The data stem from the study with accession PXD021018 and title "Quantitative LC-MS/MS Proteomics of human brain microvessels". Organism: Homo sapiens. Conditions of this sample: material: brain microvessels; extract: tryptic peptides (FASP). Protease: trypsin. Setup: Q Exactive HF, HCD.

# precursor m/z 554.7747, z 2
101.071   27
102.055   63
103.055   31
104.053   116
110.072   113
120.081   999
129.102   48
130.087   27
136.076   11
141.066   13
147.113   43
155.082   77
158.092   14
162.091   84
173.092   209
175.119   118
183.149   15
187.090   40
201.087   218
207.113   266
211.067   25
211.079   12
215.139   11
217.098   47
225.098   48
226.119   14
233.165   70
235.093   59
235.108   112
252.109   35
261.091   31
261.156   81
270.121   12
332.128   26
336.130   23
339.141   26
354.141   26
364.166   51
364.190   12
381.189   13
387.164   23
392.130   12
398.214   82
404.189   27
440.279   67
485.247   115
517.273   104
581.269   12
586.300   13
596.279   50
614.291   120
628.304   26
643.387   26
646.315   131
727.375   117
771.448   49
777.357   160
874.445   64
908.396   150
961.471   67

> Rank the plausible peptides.
1. FSFLESHNK [99%]

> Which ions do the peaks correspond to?
147.113 [y1] | 261.156 [y2] | 398.214 [y3] | 485.247 [y4] | 614.291 [y5] | 727.375 [y6] | 364.190 [y6++] | 874.445 [y7] | 961.471 [y8] | 235.108 [b2] | 129.102 [y1-H2O] | 130.087 [y1-NH3] | 381.189 [y3-NH3] | 596.279 [y5-H2O] | 217.098 [b2-H2O] | 364.166 [b3-H2O] | 207.113 [a2] | 225.098 [int(SH)] | 252.109 [int(HN)] | 336.130 [int(ESH-H2O)] | 339.141 [int(SHN)] | 354.141 [int(ESH)] | 102.055 [Imm-E] | 110.072 [Imm-H] | 120.081 [Imm-F]

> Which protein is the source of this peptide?
Astrocytic phosphoprotein PEA-15 (PEA15, Q15121), residues 46 to 54.

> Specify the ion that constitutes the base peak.
The peak at m/z 120.081 comes from Imm-F, that is, the immonium ion of phenylalanine.

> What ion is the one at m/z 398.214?
That's y3 at m/z 398.214, in other words the last 3 residues (HNK), charge 1+.

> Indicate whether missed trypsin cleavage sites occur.
No.